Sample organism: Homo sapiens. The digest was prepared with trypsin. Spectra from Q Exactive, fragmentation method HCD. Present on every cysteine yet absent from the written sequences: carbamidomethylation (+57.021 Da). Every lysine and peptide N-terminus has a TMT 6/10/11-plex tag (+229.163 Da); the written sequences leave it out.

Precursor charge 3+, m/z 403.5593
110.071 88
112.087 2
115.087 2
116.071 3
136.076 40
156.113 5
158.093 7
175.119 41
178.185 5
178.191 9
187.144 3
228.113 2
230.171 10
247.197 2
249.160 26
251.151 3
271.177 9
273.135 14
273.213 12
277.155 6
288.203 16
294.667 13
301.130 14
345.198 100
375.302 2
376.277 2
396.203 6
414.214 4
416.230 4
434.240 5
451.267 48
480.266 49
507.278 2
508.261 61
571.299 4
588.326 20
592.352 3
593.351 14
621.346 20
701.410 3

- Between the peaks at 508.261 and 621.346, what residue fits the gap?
  Gap 113.085: leucine or isoleucine (L/I), residue mass 113.084.

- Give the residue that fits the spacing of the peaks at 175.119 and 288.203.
  Between the peaks lies a gap of 113.084, matching leucine or isoleucine (L/I), for which the residue mass is 113.084.

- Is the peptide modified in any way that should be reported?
  Nope.

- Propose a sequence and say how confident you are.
  DYLHYIR
P(correct): 99%

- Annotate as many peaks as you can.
  b1 345.198 | imm(H) 110.071 | b2 508.261 | a2 480.266 | y3 451.267 | y1 175.119 | imm(Y) 136.076 | internal-YL-CO 249.160 | b3 621.346 | y4 588.326 | y2 288.203 | internal-HY 301.130 | a3 593.351 | internal-HY-CO 273.135 | y4++ 294.667 | whole tag 230.171 | y2-NH3 271.177 | y1-NH3 158.093 | internal-YL 277.155 | y3-NH3 434.240 | internal-YLH 414.214 | y4-NH3 571.299 | y5 701.410 | internal-LH 251.151 | imm(R-NH3) 112.087

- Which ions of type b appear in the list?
  b1, b2 and b3.

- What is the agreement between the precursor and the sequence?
  Computed m/z 403.5590, giving +0.7 ppm error.

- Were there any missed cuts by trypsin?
  No, none.

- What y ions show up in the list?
  y1, y2, y3, y4 and y5.